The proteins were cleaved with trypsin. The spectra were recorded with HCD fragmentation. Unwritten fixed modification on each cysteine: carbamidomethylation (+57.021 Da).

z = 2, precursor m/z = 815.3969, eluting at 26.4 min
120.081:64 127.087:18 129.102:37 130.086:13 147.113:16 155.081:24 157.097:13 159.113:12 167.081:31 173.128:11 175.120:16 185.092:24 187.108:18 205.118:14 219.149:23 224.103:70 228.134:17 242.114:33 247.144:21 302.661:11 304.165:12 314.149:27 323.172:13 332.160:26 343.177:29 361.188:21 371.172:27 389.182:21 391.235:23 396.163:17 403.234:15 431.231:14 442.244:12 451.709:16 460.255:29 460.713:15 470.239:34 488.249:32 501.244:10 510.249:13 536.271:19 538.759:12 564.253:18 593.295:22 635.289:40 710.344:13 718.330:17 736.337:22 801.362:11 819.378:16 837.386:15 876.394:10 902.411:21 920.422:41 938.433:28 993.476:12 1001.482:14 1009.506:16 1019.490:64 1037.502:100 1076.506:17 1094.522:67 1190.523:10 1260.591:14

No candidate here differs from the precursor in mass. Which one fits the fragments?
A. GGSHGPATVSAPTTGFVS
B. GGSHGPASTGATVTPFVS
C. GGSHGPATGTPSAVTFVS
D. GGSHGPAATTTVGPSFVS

D, namely GGSHGPAATTTVGPSFVS. b and y ions matched to peaks: 5 for A, 3 for B, 5 for C and 11 for D.

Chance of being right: 99%
Peak identities: {"120.081": "immonium F", "127.087": "internal GP-CO", "129.102": "internal VG-CO", "155.081": "internal GP", "157.097": "internal VG", "167.081": "internal PS-H2O", "185.092": "internal PS", "187.108": "y2-H2O", "205.118": "y2", "219.149": "internal FV-CO", "224.103": "internal GPS-H2O", "242.114": "internal GPS", "247.144": "internal FV", "314.149": "internal PSF-H2O", "332.160": "internal PSF", "389.182": "internal GPSF", "396.163": "b5", "431.231": "internal PSFV", "460.713": "b11-H2O++", "510.249": "b12-H2O++", "536.271": "y5", "538.759": "b13-H2O++", "564.253": "b7", "593.295": "y6", "635.289": "b8", "718.330": "b9-H2O", "736.337": "b9", "819.378": "b10-H2O", "837.386": "b10", "920.422": "b11-H2O", "938.433": "b11", "1009.506": "a12", "1019.490": "b12-H2O", "1037.502": "b12", "1076.506": "b13-H2O", "1094.522": "b13", "1260.591": "b15-H2O"}